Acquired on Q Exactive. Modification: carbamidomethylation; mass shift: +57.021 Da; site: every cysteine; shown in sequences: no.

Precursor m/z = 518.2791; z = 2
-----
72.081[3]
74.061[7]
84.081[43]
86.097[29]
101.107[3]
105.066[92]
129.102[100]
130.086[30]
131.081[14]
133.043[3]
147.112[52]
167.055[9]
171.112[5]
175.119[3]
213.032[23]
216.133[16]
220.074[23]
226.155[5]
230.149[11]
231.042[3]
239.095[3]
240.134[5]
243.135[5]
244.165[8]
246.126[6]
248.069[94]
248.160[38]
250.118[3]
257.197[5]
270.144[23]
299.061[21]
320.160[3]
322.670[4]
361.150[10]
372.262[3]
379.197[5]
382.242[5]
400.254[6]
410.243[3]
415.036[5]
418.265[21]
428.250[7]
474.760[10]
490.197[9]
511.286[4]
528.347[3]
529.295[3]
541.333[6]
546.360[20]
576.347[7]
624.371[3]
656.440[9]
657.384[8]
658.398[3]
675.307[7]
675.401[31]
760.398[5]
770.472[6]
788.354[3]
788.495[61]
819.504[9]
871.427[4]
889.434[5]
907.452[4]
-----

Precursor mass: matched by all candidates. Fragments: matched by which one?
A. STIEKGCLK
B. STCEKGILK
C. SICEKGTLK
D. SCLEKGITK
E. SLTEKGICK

D, i.e. SCLEKGITK.

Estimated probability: 0.99
Matched peaks:
y(1)-H2O 129.10
b(2) 248.07
y(7) 788.50
y(1) 147.11
Imm-K-NH3 84.08
y(2) 248.16
y(6) 675.40
y(1)-NH3 130.09
Imm-L/I 86.10
a(2) 220.07
y(4) 418.27
y(5) 546.36
y(2)-H2O 230.15
b(3) 361.15
y(8)^2 474.76
b(4) 490.20
y(6)-H2O 657.38
b(6) 675.31
int LEKG 428.25
Imm-T 74.06
y(4)-H2O 400.25
y(7)-H2O 770.47
int GI 171.11
b(8) 889.43
int LE 243.14
b(8)-H2O 871.43
Imm-K 101.11
y(5)-H2O 528.35
y(6)-H2O M+1 658.40
Imm-C(cam) 133.04